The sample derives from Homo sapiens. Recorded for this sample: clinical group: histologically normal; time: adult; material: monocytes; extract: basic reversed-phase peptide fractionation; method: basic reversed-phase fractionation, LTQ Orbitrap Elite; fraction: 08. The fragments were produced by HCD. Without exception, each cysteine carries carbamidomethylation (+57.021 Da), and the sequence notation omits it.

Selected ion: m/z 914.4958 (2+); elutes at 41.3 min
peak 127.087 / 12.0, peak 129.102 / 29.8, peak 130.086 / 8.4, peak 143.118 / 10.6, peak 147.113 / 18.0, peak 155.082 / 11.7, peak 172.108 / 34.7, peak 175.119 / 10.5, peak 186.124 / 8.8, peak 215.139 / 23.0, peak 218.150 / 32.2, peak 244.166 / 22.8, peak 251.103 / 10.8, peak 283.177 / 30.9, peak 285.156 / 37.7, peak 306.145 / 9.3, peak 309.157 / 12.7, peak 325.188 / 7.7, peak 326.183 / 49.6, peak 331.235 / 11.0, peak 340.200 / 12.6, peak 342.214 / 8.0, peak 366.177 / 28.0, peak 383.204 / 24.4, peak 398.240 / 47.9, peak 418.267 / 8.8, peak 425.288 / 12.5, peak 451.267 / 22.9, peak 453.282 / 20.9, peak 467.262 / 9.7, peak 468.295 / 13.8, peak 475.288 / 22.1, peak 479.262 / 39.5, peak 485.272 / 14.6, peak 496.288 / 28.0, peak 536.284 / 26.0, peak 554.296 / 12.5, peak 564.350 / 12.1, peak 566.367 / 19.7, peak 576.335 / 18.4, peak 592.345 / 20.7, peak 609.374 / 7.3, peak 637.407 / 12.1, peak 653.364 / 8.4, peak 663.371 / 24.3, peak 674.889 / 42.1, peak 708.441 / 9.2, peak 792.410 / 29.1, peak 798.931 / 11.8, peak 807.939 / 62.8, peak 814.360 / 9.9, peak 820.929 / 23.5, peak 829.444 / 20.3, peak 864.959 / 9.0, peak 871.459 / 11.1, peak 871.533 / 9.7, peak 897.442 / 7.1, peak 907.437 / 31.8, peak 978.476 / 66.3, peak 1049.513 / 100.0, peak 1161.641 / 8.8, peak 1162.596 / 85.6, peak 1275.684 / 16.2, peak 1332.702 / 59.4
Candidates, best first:
- VAPGK(+43.01)GILAADESTGSIAK 0.50
- (+43.01)-VAPGKGILAADESTGSIAK 0.45
Protein: Fructose-bisphosphate aldolase A (ALDOA, P04075) | Location: 24-42 | Protein's organism: Homo sapiens
Peak labels (best match):
127.087 PG-CO internal
129.102 y1-H2O
130.086 y1-NH3
143.118 a2
147.113 y1
155.082 PG internal
218.150 y2
325.188 b4
326.183 PGK(+43.01) internal
331.235 y3
342.214 K(+43.01)GI internal
383.204 PGK(+43.01)G internal
418.267 y4
468.295 a5
475.288 y5
479.262 b5-NH3
496.288 b5
536.284 b6-NH3
576.335 y6
609.374 PGK(+43.01)GIL internal
663.371 y7
792.410 y8
820.929 y17-NH3²⁺
829.444 y17²⁺
864.959 y18²⁺
907.437 y9
978.476 y10
1049.513 y11
1162.596 y12
1275.684 y13
1332.702 y14